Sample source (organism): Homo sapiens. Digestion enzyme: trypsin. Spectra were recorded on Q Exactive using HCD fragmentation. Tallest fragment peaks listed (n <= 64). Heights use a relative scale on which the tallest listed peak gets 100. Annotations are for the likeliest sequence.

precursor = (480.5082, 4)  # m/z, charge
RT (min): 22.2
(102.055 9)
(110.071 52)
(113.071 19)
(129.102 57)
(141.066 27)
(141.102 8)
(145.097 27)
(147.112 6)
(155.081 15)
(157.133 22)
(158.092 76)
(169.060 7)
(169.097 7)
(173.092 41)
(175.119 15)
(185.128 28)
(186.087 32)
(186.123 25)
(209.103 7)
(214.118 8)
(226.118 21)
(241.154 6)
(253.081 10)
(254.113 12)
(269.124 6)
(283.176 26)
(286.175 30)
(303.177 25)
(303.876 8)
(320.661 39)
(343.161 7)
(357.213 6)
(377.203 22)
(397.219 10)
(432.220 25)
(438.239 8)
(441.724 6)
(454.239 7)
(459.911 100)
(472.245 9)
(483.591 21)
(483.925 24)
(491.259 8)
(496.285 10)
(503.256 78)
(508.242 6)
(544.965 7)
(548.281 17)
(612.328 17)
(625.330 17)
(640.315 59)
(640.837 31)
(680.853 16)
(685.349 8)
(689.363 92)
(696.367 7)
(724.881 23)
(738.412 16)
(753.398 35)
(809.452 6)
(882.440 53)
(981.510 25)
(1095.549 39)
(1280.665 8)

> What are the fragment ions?
175.119 [y(1) +R], 303.177 [y(3) +GA], 432.220 [y(4) +E], 503.256 [y(5) +A], 640.315 [y(6) +H], 320.661 [y(6) 2+], 753.398 [y(7) +I], 377.203 [y(7) 2+], 882.440 [y(8) +E], 441.724 [y(8) 2+], 981.510 [y(9) +V], 491.259 [y(9) 2+], 1095.549 [y(10) +N], 548.281 [y(10) 2+], 612.328 [y(11) 2+ +K], 1280.665 [y(12) +G], 640.837 [y(12) 2+], 689.363 [y(13) 2+ +P], 459.911 [y(13) 3+], 724.881 [y(14) 2+ +A], 483.591 [y(14) 3+], 544.965 [y(16) 3+ +AL], 186.087 [b(2) +NA], 696.367 [b(8)], 680.853 [y(13)-NH3 2+], 169.060 [b(2)-NH3], 269.124 [b(3)-H2O], 158.092 [a(2)], 141.102 [AP-CO internal], 145.097 [AT-CO internal], 155.081 [PG internal], 157.133 [AL-CO internal], 169.097 [AP internal], 173.092 [AT internal], 185.128 [AL internal], 186.123 [GK internal], 209.103 [HA internal], 214.118 [NV internal], 226.118 [APG internal], 283.176 [PGK internal], 286.175 [TAL internal], 343.161 [NVE internal], 357.213 [ATAL internal], 397.219 [PGKN internal], 496.285 [PGKNV internal], 625.330 [PGKNVE internal], 102.055 [immonium E], 110.071 [immonium H], 483.925 [y(14) 3+ isotope]

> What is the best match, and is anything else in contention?
NATALAPGKNVEIHAEGAR
Probability correct: 0.99

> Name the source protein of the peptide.
Obscurin (OBSCN, Q5VST9), residues 2023 to 2041.

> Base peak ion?
m/z 459.911 is identified as y(13) 3+, representing the last 13 residues (PGKNVEIHAEGAR), charge 3+.